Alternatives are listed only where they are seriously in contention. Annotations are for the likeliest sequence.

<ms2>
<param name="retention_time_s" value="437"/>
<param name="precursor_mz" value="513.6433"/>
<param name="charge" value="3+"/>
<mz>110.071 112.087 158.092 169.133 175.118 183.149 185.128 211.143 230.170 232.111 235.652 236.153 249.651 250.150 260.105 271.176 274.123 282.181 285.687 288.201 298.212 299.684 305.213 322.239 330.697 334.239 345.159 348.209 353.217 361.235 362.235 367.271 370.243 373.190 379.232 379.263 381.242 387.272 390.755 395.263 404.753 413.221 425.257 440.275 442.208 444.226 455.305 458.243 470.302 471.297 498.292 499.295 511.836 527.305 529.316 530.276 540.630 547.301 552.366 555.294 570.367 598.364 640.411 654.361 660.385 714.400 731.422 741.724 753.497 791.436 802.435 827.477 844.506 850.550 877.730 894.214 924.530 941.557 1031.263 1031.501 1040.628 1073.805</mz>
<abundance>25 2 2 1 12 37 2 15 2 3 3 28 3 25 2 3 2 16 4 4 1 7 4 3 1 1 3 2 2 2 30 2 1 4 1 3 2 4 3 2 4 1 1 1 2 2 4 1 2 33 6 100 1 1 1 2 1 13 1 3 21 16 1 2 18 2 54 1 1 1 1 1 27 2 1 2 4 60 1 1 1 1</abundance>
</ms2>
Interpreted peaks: 499.295 (b2+); 941.557 (y8+); 731.422 (y6+); 183.149 (internal PL-CO); 471.297 (a2+); 362.235 (b1+); 844.506 (y7+); 250.150 (b2++); 110.071 (immonium H); 570.367 (a3+); 660.385 (y5+); 598.364 (b3+); 282.181 (internal PLA); 211.143 (internal PL); 547.301 (y4+); 175.118 (y1+); 299.684 (b3++); 288.201 (y2+); 387.272 (y3+); 373.190 (internal LC(+57.02)V); 924.530 (y8-NH3+); 305.213 (whole tag); 404.753 (b5++); 271.176 (y2-NH3+); 232.111 (internal C(+57.02)V-CO); 555.294 (internal PLALC(+57.02)); 345.159 (internal ALC(+57.02)); 444.226 (internal ALC(+57.02)V); 530.276 (y4-NH3+); 654.361 (internal PLALC(+57.02)V); 395.263 (internal PLAL); 348.209 (b4++); 158.092 (y1-NH3+); 714.400 (y6-NH3+); 260.105 (internal C(+57.02)V); 185.128 (internal LA); 274.123 (internal LC(+57.02)); 112.087 (immonium R-NH3); 440.275 (b6++); 1040.628 (y9+); 458.243 (internal LALC(+57.02)); 370.243 (y3-NH3+); 298.212 (internal LAL); 334.239 (a1+); 827.477 (y7-NH3+); 330.697 (y5++)
Candidates:
#1 (+304.21)-GHVPLALC(+57.02)VLR (confidence 0.99)
PTMs: a TMTpro tag on the N-terminus and carbamidomethylation on C8
Theoretical neutral mass: 1537.9087 Da
Precursor mass error: -0.4 ppm
Bond coverage: 10 of 10
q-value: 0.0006
From protein: Acyl-CoA synthetase short-chain family member 3, mitochondrial (ACSS3, Q9H6R3)
Taxon: Homo sapiens
Residues whose order the peaks leave open: none

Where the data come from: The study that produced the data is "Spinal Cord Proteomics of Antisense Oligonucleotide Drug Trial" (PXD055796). The sample originates from Homo sapiens. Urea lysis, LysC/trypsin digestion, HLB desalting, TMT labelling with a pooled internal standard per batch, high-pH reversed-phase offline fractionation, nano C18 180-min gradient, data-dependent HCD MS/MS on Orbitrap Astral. The sample: run type: fraction series; material: spinal cord tissue; extract: high-pH reversed-phase peptide fraction; fraction: 24. Proteins were digested with trypsin. Fragmentation: HCD; instrument: Orbitrap Astral.